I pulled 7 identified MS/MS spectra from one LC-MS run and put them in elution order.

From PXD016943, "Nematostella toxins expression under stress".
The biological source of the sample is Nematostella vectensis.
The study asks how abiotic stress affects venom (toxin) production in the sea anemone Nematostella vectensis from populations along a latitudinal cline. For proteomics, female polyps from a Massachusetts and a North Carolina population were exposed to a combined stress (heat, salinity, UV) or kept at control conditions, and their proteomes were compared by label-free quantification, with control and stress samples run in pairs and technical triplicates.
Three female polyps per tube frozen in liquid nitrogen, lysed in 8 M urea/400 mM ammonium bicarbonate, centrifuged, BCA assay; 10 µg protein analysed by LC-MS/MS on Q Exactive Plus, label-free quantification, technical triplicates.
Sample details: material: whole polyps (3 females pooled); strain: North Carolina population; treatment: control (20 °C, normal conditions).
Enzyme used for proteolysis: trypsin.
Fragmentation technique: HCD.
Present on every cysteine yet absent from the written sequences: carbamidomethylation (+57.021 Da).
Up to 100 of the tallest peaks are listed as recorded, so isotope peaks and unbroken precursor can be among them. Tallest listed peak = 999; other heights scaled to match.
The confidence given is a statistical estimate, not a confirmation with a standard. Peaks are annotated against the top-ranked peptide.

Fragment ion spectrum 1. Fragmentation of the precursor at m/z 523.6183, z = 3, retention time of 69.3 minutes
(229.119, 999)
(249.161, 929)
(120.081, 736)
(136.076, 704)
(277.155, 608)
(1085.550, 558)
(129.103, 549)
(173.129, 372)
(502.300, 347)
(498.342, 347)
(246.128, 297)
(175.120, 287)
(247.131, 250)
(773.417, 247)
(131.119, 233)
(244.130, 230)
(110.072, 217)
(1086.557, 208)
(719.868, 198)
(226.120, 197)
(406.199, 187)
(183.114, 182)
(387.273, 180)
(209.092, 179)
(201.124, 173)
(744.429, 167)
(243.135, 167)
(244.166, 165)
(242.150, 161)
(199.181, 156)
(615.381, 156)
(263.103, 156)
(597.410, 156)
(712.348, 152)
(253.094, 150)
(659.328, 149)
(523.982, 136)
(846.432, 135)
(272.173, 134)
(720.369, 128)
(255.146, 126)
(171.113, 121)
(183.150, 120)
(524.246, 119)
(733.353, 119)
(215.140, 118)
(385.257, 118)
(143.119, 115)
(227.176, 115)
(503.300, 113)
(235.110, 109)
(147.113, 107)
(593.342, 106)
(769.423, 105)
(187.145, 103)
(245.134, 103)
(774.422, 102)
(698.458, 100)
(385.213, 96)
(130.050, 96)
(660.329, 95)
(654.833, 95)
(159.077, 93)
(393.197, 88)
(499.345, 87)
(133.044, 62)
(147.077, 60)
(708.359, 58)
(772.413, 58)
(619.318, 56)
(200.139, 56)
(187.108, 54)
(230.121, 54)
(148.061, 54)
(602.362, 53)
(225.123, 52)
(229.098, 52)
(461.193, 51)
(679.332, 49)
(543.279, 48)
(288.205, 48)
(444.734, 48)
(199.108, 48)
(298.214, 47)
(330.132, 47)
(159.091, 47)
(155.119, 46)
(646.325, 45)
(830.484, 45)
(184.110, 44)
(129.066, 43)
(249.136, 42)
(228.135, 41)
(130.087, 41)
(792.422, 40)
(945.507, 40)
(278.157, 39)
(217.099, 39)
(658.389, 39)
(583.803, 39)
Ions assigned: y9 1085.550; y4 502.300; y1 175.120; y9+i 1086.557; y12-NH3²⁺ 719.868; y3 387.273; y6 744.429; b2 242.150; y5 615.381; y12-NH3²⁺+i 720.369; y4+i 503.300; b2-NH3 225.123; y9²⁺ 543.279; y2 288.205
Rank 1: LQNKPEDEIDVLR
Estimated probability: 0.99
Next best: none found
Share of listed intensity explained: 17%; Species: Nematostella vectensis

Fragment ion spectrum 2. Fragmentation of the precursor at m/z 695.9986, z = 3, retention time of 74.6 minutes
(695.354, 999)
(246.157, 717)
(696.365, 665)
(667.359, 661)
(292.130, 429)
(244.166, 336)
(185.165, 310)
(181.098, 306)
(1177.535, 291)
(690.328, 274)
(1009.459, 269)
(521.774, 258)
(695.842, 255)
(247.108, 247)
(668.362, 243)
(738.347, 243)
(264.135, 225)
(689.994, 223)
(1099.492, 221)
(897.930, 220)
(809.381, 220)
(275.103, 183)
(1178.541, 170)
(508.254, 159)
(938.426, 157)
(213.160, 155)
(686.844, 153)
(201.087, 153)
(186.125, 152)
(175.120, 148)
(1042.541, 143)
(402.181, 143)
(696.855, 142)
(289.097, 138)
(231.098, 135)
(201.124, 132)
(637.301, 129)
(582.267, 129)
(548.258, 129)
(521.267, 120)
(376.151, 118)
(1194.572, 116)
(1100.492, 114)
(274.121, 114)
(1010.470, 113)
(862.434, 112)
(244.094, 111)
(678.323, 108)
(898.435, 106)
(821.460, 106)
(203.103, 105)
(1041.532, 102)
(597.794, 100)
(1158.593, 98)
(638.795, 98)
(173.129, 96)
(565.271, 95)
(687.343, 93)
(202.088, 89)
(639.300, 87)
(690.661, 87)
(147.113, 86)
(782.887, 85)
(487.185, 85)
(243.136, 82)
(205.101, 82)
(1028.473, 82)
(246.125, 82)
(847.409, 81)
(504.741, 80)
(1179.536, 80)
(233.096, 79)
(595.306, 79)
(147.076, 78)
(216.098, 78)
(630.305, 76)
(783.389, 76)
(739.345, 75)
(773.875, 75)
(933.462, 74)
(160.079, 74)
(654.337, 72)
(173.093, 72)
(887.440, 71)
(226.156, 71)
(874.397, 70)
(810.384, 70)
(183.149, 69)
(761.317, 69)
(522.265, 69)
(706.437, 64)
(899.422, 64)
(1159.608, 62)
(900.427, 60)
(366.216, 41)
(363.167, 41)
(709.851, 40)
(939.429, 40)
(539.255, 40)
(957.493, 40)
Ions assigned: y2 246.157; b2 292.130; y3²⁺ 181.098; precursor-H2O³⁺+i 690.328; y9 1009.459; y6 738.347; a2 264.135; precursor-H2O³⁺ 689.994; y16²⁺ 897.930; y7 809.381; b2-NH3 275.103; y4 508.254; y8 938.426; internal AE 201.087; internal GK 186.125; y1 175.120; internal TE 231.098; y5 637.301; b3-NH3 376.151; y11 1194.572; b2-H2O 274.121; y9+i 1010.470; y16²⁺+i 898.435; internal TE-CO 203.103; y11²⁺ 597.794; y15³⁺ 565.271; precursor-H2O³⁺+2i 690.661; y14²⁺ 782.887; y15²⁺ 847.409; b11-H2O²⁺ 630.305; y14²⁺+i 783.389; y6+i 739.345; y14-H2O²⁺ 773.875; y12²⁺ 654.337; internal AT 173.093; b7-H2O 874.397; y7+i 810.384; b6-H2O 761.317; y13-NH3²⁺ 709.851; y8+i 939.429
Rank 1: QYTEEQLGKAEATEFDAR
Estimated probability: 0.99
Next best: none found
Share of listed intensity explained: 41%; Species: Nematostella vectensis

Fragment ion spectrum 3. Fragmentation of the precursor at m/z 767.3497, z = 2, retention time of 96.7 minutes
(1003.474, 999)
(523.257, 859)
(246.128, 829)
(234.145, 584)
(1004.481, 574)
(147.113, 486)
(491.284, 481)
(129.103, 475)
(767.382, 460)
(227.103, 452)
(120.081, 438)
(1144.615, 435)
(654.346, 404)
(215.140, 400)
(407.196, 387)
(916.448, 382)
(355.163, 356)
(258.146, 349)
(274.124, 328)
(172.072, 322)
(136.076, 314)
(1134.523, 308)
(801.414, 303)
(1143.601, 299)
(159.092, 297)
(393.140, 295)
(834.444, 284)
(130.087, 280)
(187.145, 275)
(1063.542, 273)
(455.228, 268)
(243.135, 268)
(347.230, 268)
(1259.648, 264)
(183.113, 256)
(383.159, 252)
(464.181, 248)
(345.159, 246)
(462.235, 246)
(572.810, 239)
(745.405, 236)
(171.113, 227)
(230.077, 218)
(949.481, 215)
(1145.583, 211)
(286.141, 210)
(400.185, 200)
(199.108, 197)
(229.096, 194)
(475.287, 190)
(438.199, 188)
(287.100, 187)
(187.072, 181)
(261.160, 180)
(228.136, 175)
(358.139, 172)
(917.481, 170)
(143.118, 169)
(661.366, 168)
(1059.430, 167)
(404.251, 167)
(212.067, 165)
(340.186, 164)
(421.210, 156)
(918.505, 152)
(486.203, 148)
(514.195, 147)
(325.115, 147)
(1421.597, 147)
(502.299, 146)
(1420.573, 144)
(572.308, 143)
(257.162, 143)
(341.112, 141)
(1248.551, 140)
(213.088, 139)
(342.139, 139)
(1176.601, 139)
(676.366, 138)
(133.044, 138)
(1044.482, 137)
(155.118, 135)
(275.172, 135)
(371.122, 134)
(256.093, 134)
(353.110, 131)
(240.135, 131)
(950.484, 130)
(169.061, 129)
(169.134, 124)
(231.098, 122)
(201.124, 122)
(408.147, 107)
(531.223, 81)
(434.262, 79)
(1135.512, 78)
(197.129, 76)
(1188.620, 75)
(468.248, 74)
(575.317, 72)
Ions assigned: y9 1003.474; y2 234.145; y9+i 1004.481; y1 147.113; y5 491.284; y1-H2O 129.103; F immonium 120.081; y6 654.346; y8 916.448; a3 258.146; Y immonium 136.076; y10 1134.523; y7 801.414; y1-NH3 130.087; y3 347.230; b4-NH3 383.159; b2 171.113; b3 286.141; b4 400.185; internal GDN 287.100; a2 143.118; internal YGSI 421.210; b5-NH3 514.195; y11 1248.551; b5 531.223; y4 434.262
Rank 1: LGDNMSDFYGSISK
Estimated probability: 0.90
Next best: none found
Share of listed intensity explained: 35%; Species: Nematostella vectensis
Probable co-eluting peptide: EGSDPELQTLWEK [z=2] - b2 187.072; y3 462.235; y4 575.317; y5 676.366; y9 1143.601

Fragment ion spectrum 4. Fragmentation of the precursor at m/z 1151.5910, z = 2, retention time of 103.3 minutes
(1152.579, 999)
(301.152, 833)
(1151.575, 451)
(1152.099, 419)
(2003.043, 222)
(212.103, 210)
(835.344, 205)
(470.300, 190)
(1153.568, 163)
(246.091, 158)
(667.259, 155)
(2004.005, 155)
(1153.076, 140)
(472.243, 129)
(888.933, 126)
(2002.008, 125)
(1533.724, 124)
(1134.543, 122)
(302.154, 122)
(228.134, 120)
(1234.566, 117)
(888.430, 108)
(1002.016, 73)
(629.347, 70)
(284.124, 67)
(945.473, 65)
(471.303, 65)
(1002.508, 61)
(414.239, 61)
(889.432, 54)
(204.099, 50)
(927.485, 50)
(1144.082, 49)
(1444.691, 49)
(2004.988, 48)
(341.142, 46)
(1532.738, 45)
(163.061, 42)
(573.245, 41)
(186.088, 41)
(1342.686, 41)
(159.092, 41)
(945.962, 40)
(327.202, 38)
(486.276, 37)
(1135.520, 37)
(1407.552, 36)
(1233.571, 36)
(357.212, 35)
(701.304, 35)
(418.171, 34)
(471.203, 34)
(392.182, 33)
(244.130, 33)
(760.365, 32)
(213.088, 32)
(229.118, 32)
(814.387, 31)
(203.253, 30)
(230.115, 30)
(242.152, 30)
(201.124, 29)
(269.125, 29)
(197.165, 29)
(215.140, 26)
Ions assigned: y3 301.152; internal KDLL 470.300; b2 246.091; b17²⁺+i 888.933; b19 2002.008; y3+i 302.154; b17²⁺ 888.430; y3-NH3 284.124; internal KDLL+i 471.303; y4 414.239; b17²⁺+2i 889.432; y2 204.099; b15 1532.738; b6-NH3 573.245; y2-H2O 186.088; y13 1342.686; b12 1233.571; internal KDL 357.212; b7-H2O 701.304; b4 418.171; b5-H2O 471.203; internal ATA 244.130; b8-H2O 814.387
Rank 1: MNATATELKGESEAVKDLLPNA
Estimated probability: 0.90
Next best: none found
Share of listed intensity explained: 33%; Species: Nematostella vectensis

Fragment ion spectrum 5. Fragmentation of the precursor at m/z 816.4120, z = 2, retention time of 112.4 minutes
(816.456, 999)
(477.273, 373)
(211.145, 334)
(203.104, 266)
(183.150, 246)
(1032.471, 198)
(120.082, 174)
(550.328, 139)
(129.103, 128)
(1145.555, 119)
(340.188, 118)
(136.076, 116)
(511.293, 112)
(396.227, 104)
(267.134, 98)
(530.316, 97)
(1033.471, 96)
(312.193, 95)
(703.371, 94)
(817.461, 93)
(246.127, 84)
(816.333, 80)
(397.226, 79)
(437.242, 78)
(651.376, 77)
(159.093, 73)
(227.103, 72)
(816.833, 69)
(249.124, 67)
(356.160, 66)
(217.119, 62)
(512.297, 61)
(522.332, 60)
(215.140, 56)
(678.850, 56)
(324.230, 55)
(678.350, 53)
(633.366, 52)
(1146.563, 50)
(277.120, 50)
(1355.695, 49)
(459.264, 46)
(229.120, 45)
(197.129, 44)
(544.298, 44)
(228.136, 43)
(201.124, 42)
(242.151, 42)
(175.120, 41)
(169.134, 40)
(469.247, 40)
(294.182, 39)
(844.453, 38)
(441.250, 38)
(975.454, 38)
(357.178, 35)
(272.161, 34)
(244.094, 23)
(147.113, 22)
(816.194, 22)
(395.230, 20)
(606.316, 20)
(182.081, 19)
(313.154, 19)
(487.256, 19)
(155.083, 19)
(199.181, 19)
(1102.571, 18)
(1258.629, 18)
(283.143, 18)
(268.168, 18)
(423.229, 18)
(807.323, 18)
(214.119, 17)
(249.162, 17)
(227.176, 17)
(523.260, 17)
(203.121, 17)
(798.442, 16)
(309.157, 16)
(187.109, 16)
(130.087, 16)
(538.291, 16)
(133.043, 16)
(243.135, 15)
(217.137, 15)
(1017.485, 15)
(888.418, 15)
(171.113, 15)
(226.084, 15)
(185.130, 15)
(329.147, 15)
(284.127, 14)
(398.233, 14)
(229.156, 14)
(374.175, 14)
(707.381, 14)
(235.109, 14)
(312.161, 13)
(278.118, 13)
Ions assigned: y9 1032.471; F immonium 120.082; y1-H2O 129.103; y10 1145.555; Y immonium 136.076; y9+i 1033.471; a2 249.124; b3-H2O 356.160; y12²⁺+i 678.850; internal PLI 324.230; y12²⁺ 678.350; y10+i 1146.563; b2 277.120; y12 1355.695; a4 459.264; b4-H2O 469.247; y8 975.454; y1 147.113; y3 395.230; b4 487.256; y11 1258.629; y1-NH3 130.087; y7 888.418; b3 374.175
Rank 1: EFPLIGSQDSYFTK
Estimated probability: 0.90
Next best: none found
Share of listed intensity explained: 23%; Species: Nematostella vectensis

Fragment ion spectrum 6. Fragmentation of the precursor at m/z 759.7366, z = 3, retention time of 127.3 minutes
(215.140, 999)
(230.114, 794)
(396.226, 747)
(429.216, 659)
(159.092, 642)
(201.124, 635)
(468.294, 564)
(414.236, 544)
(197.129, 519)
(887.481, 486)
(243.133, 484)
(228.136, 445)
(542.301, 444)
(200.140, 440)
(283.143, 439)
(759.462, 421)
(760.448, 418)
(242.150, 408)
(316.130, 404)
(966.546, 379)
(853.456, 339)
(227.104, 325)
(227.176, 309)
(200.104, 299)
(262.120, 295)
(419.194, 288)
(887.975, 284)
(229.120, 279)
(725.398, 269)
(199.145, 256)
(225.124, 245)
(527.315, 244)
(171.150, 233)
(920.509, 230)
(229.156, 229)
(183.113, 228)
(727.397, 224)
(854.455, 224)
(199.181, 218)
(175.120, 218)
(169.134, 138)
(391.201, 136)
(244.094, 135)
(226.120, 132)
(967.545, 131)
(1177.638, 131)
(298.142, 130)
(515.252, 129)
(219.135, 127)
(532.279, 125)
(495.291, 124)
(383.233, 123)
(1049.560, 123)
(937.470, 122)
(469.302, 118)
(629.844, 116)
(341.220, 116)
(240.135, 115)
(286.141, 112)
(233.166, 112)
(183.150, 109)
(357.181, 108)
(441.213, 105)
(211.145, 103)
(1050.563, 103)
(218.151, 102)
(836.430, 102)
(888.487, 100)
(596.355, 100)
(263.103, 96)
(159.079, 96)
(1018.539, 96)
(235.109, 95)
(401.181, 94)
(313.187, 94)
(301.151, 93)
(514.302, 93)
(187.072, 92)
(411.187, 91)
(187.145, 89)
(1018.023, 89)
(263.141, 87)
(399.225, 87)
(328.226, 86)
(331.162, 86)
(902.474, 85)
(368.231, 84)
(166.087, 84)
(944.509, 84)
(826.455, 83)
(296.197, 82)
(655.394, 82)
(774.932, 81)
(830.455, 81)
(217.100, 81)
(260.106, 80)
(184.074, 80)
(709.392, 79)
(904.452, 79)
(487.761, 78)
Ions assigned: a2 215.140; W immonium 159.092; y2-NH3 201.124; y15²⁺ 887.481; b2 243.133; y2-H2O 200.140; y15²⁺+i 887.975; internal PEAWLK 725.398; b2-H2O 225.124; y8 920.509; y10 1177.638; internal PEA 298.142; y9 1049.560; y9+i 1050.563; y2 218.151; y17²⁺ 1018.023; y16²⁺ 944.509; y14-NH3²⁺ 830.455
Rank 1: ELFNPEAWLKEPTYEVLAK
Estimated probability: 0.90
Next best: none found
Share of listed intensity explained: 25%; Species: Nematostella vectensis

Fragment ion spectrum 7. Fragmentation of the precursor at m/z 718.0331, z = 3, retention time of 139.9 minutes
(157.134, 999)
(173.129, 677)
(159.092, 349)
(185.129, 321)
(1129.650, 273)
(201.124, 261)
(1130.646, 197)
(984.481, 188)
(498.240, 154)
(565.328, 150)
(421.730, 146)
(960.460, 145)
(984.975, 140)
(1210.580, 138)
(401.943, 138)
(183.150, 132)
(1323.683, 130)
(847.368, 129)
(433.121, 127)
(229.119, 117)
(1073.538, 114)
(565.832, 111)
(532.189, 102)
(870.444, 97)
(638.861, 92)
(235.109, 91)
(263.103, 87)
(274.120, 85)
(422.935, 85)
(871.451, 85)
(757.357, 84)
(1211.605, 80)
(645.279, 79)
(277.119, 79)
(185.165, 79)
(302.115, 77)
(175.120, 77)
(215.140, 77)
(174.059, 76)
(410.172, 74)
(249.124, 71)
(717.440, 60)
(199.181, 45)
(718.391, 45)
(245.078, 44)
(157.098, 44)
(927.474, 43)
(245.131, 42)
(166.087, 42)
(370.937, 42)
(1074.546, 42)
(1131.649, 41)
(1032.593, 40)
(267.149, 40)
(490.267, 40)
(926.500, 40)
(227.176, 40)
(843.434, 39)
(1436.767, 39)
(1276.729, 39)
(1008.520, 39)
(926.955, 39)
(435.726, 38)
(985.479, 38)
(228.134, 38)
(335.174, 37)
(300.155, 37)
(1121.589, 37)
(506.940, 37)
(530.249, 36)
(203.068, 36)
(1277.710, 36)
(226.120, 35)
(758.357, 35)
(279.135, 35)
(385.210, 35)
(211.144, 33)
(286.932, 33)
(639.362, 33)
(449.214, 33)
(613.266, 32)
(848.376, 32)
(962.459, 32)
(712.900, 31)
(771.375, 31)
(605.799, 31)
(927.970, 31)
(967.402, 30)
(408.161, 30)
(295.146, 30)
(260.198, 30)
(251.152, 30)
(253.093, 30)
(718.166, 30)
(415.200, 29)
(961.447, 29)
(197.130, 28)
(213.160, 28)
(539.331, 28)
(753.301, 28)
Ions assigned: a2 157.134; b2 185.129; y17²⁺ 984.481; y4 498.240; y8 960.460; y17²⁺+i 984.975; y11 1323.683; y7 847.368; internal DSDD 433.121; y9 1073.538; y9+i 1074.546; y12 1436.767; y16²⁺ 926.955; y17²⁺+2i 985.479; y3 335.174; b3 300.155; y5 613.266; y7+i 848.376; y10²⁺ 605.799
Rank 1: AIDSDDVIIHLISFDYGMK
Estimated probability: 0.99
Next best: none found
Share of listed intensity explained: 31%